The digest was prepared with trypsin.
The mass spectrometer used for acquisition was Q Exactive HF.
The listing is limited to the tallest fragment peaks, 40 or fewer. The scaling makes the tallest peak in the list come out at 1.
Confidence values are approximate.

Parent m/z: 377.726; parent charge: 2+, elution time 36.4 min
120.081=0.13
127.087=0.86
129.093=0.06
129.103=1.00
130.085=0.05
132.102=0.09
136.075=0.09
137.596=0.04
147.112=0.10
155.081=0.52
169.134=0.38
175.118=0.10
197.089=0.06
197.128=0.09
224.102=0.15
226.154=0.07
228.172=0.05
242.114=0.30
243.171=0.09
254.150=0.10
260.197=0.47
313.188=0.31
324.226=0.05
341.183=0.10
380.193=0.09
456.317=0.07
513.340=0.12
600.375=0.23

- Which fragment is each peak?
  a2+ 127.087
y1+ 132.102
b2+ 155.081
internal PV-CO 169.134
internal PV 197.128
b3-H2O+ 224.102
internal VK 228.172
b3+ 242.114
y2-NH3+ 243.171
internal GPV 254.150
y2+ 260.197
internal SGPV 341.183
y4+ 456.317
y5+ 513.340
y6+ 600.375

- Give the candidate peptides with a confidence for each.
  GPSGPVKL [secure]

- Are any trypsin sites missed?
  Yes, 1; the enzyme did not cut after K7.